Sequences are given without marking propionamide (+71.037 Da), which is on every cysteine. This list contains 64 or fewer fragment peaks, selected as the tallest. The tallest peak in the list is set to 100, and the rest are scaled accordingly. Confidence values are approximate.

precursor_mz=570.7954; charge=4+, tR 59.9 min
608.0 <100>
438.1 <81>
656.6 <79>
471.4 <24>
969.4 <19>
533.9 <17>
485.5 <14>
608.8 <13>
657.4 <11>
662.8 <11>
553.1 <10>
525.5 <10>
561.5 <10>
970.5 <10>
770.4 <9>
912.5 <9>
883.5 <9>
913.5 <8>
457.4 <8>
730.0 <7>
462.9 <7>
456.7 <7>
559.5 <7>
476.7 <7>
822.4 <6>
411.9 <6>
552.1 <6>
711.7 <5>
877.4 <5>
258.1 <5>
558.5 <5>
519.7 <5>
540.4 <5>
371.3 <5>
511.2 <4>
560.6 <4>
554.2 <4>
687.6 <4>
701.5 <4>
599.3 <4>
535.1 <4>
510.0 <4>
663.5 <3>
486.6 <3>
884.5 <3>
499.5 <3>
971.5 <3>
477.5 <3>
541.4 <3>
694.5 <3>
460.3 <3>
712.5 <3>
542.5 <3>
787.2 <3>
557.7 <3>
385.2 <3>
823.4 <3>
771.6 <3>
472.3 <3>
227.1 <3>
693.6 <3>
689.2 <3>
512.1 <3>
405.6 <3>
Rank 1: FM[Oxidation]LHYNFPPFSVGEVKPVR, probability 0.99
Precursor error: -1.6 ppm
Cleavages seen: 7 of 18
Measured neutral mass: 2279.152 Da
Residues the ladder does not order: F1-M2, L3-N6, F10-S11, V12-K16, P17-R19
Annotation:
- y3 +PVR, 371.3
- y8, 883.5
- y10^2+ +FS, 559.5
- y11^2+ +P, 608.0
- y12^2+ +P, 656.6
- y12^3+, 438.1
- y13^2+ +F, 730.0
- y17^3+, 662.8
- b6, 822.4
- b7 +F, 969.4
- b7^2+, 485.5
- b8^2+ +P, 533.9
- b6 isotope, 823.4
- y8 isotope, 884.5

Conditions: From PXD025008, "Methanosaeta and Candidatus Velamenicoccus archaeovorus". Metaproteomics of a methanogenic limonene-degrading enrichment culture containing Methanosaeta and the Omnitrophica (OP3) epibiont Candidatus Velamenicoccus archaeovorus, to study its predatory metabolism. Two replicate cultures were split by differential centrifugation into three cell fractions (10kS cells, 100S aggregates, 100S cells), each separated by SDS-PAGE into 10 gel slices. Recorded for this sample: run type: fraction series; organism: Methanosaeta and Candidatus Velamenicoccus archaeovorus (enrichment culture); material: cells; medium: methanogenic medium with limonene as carbon source; extract: 10 000 S pellet (10kS cells); fraction: gel slice 04. Digestion protease: trypsin. Spectra were acquired by CID fragmentation; the instrument was LTQ Orbitrap Velos. Fragment m/z values are accurate only to about 0.5.